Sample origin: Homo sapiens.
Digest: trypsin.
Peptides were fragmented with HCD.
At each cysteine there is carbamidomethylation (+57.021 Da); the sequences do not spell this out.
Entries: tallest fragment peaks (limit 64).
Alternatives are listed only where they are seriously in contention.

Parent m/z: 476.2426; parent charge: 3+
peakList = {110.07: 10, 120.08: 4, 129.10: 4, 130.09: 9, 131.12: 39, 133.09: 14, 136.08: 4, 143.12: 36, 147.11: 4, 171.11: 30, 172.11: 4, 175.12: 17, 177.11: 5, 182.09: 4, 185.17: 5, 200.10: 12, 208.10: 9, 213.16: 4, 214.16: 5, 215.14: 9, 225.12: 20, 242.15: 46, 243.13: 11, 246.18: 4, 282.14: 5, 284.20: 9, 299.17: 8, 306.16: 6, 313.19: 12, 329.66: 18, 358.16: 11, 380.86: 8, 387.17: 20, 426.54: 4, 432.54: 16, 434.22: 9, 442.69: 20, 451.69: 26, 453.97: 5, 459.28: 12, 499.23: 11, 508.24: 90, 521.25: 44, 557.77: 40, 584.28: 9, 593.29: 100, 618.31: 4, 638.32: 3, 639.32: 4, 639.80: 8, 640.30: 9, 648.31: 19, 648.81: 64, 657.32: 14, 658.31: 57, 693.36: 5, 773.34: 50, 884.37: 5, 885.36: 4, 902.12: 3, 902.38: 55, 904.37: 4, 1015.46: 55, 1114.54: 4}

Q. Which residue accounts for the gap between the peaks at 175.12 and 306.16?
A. A difference of 131.04 is observed; it matches methionine (M), residue mass 131.04.

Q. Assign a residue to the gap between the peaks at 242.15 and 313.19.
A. The two peaks differ by 71.04; this matches alanine (A), residue mass 71.04.

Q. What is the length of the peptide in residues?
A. Its length is 12 residues.

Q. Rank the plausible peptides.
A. IQAVLEDHSQMR, probability 99%

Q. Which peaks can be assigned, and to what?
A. 110.07 is imm. H, 143.12 is AV-CO internal, 171.11 is AV internal, 172.11 is QA-CO internal, 175.12 is y1, 185.17 is VL-CO internal, 200.10 is QA internal, 213.16 is VL internal, 214.16 is a2, 215.14 is LE-CO internal, 225.12 is b2-NH3, 242.15 is b2, 243.13 is LE internal, 284.20 is AVL internal, 299.17 is QAV internal, 306.16 is y2, 313.19 is b3, 329.66 is y5++, 358.16 is LED internal, 387.17 is y6++, 434.22 is y3, 442.69 is y7-H2O++, 451.69 is y7++, 499.23 is y8-H2O++, 508.24 is y8++, 521.25 is y4, 557.77 is y9++, 584.28 is y10-H2O++, 593.29 is y10++, 640.30 is y5-H2O, 648.31 is y11-H2O++, 648.81 is y11-NH3++, 657.32 is y11++, 658.31 is y5, 773.34 is y6, 884.37 is y7-H2O, 885.36 is y7-NH3, 902.38 is y7, 1015.46 is y8, 1114.54 is y9

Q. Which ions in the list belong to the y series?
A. y1, y2, y3, y4, y5, y6, y7, y8, y9, y10 and y11.